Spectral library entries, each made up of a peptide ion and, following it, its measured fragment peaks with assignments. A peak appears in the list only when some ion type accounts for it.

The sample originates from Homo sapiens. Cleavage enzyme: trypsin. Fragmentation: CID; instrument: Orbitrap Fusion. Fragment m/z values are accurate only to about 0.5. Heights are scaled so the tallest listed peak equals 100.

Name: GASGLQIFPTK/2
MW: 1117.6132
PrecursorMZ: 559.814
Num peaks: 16
345.22 51 y3
358.23 24 a5 or y6-H2O++
386.21 41 b5
474.31 23 y4-H2O
492.28 98 y4
493.29 29 y4 isotope
495.78 35 y9++
551.10 51 precursor-H2O++
605.42 52 y5
610.31 25 b7-NH3
733.41 100 y6
734.46 61 y6 isotope
774.47 25 b8
903.56 43 y8
990.64 63 y9
991.63 43 y9 isotope
Chance of being right: 0.99

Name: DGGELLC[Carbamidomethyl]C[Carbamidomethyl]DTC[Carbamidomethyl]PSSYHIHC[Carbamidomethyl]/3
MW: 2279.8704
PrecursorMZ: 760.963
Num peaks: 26
230.06 6 b3
316.16 5 y2
341.14 4 b4-H2O
359.12 24 b4
360.05 4 b4 isotope
454.27 7 b5-H2O
472.28 19 b5
473.27 5 b5 isotope
500.86 13 y8++
566.52 9 y13+++ or y4
581.06 6 y9++
585.30 12 b6
586.41 5 b6 isotope
688.98 6 y11++
729.33 4 y5
769.10 30 y12++
816.48 11 y6
817.46 5 y6 isotope
849.17 100 y13++
905.69 70 y14++
962.22 39 y15++
1000.48 41 y8
1001.55 25 y8 isotope
1160.49 6 y9
1161.49 5 y9 isotope
1261.59 4 y10
Chance of being right: 0.99

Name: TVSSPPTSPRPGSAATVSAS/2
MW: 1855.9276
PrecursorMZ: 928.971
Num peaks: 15
173.11 5 a2
201.02 4 b2
357.12 9 b4-H2O
645.01 3 y14++
733.05 8 y16-H2O++
739.28 10 b8-H2O
742.13 100 y16++
748.07 12 b16++
757.52 4 b8
785.73 10 y17++
797.81 16 b17++
829.18 20 y18++
1100.57 7 y12
1101.66 4 y12 isotope
1385.63 5 y15
Chance of being right: 0.99